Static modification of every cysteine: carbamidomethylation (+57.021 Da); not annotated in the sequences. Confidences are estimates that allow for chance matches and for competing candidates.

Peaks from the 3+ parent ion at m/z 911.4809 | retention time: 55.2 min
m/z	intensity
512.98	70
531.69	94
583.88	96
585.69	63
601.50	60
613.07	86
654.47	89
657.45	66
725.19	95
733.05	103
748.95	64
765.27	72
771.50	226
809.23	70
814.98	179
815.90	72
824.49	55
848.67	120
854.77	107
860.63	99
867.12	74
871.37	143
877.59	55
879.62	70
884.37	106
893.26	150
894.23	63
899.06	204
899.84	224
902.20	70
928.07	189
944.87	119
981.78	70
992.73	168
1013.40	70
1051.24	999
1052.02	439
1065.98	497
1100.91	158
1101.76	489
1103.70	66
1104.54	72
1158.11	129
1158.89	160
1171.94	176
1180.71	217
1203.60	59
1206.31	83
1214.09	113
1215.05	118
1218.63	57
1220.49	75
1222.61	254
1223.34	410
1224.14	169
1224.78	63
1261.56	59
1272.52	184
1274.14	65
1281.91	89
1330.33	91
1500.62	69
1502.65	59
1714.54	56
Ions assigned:
657.45	y13++
771.50	y15++
814.98	y16++
871.37	y17++
928.07	y18++
992.73	y19++
1065.98	y20++
1101.76	y21++
1104.54	b11+
1281.91	y25++
Putative peptide: GLDSGTAFEILSIDIADVDVGRNVGAK
Conf.: 90%
Next best: nothing close
PTMs: none | Molecular formula: C118H194N32O42 | Calculated mass: 2731.4028 Da | Mass error: +6.6 ppm | Explained intensity: 23% | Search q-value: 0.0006 | Species: Trichococcus patagoniensis | Measured neutral mass: 2731.421 Da | Order not shown by the fragments: G1-L2, D3-T6, I13-D14, I15-K27

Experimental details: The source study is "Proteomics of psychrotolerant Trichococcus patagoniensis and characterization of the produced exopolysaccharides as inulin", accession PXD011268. The biological source of the sample is Trichococcus patagoniensis. Conditions of this sample: strain: DSM 18806T; material: cells; treatment: growth at 0 °C; extract: French press lysate, in-gel tryptic digest; fraction: gel slice c. Cleaved with trypsin. Run on LTQ Orbitrap, fragmented with CID. Fragment tolerance: 0.5 m/z.